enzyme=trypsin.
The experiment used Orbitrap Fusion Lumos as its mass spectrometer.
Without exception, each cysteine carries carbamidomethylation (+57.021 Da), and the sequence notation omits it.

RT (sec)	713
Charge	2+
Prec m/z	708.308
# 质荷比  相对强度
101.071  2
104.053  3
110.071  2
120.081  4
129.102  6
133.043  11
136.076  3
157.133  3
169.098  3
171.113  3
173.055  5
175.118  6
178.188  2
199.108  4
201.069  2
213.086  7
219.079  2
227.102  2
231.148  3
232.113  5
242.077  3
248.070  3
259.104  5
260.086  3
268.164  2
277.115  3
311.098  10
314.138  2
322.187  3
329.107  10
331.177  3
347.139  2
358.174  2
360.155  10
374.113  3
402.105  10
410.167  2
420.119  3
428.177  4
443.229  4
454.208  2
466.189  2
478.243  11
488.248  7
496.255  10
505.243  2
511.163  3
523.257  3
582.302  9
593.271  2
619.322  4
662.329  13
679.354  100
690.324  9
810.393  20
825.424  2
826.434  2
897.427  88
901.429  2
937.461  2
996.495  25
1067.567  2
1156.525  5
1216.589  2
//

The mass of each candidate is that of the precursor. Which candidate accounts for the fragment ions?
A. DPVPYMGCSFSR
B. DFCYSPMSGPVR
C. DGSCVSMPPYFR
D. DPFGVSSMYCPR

C, namely DGSCVSMPPYFR.

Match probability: 99%
Matched peaks:
m/z 104.053: Imm-M
m/z 120.081: Imm-F
m/z 133.043: Imm-C(cam)
m/z 136.076: Imm-Y
m/z 173.055: b2
m/z 175.118: y1
m/z 201.069: int(SM-H2O)
m/z 219.079: int(SM)
m/z 242.077: b3-H2O
m/z 248.070: int(SC)
m/z 260.086: b3
m/z 322.187: y2
m/z 347.139: int(SCV)
m/z 358.174: int(PPY)
m/z 402.105: b4-H2O
m/z 420.119: b4
m/z 505.243: int(PPYF)
m/z 582.302: y4
m/z 662.329: y5-NH3
m/z 679.354: y5
m/z 810.393: y6
m/z 897.427: y7
m/z 996.495: y8
m/z 1156.525: y9